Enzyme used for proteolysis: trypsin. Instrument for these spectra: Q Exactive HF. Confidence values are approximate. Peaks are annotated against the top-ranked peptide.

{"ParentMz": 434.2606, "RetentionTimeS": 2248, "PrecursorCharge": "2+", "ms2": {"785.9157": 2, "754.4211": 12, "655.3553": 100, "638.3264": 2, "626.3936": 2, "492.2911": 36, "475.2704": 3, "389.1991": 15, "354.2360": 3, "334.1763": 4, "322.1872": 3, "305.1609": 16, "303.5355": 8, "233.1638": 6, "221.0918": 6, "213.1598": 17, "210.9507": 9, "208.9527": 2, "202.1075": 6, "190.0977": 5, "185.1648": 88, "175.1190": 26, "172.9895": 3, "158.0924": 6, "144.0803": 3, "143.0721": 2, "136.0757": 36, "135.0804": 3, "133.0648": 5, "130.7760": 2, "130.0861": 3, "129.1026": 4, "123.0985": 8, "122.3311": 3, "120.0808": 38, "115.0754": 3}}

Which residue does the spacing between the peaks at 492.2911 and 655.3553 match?
Gap of 163.0642 observed, consistent with residue mass 163.0633 for tyrosine (Y).

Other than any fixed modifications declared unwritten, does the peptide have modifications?
Nope.

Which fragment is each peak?
120.0808	imm F
136.0757	imm Y
158.0924	y1-NH3
175.1190	y1
185.1648	a2
213.1598	b2
221.0918	internal-YG
305.1609	y2-NH3
322.1872	y2
334.1763	internal-YGL
475.2704	y4-NH3
492.2911	y4
638.3264	y5-NH3
655.3553	y5
754.4211	y6

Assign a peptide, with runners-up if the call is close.
1. LVYGLFR	90%

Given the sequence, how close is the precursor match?
The theoretical m/z is 434.2580, which gives an error of +6.0 ppm.

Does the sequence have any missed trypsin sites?
Missed sites: 0.